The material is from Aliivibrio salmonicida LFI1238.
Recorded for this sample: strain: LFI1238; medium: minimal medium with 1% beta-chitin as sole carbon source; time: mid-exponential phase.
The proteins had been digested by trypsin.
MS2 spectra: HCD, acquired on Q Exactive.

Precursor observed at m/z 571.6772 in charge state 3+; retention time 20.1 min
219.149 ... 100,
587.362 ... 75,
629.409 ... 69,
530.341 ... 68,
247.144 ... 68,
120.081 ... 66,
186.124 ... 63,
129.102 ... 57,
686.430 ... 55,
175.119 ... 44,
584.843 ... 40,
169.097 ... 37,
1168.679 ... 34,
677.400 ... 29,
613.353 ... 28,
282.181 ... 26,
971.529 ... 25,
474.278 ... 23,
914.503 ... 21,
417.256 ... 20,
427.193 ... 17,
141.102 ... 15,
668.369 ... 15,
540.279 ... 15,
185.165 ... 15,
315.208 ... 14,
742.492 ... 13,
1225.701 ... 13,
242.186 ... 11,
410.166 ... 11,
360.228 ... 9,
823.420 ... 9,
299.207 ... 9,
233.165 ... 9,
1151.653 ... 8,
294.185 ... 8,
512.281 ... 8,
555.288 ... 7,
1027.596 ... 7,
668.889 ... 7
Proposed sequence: VFIK[Carbamidomethyl]PGTGNIVINKR
Chance of being right: 0.70
Competing matches: none of these (prob. 0.30)
Precursor neutral mass: 1712.010 Da
Labelled peaks:
219.149,a2
629.409,y5
530.341,y4
247.144,b2
120.081,Imm-F
175.119,y1
584.843,y11++
1168.679,y11
677.400,y12++
971.529,b9
417.256,y3
427.193,internal PGTGN
540.279,internal PGTGNI
315.208,y5++
742.492,y6
360.228,b3
299.207,internal IK[Carbamidomethyl]
1151.653,y11-NH3
668.889,y12-NH3++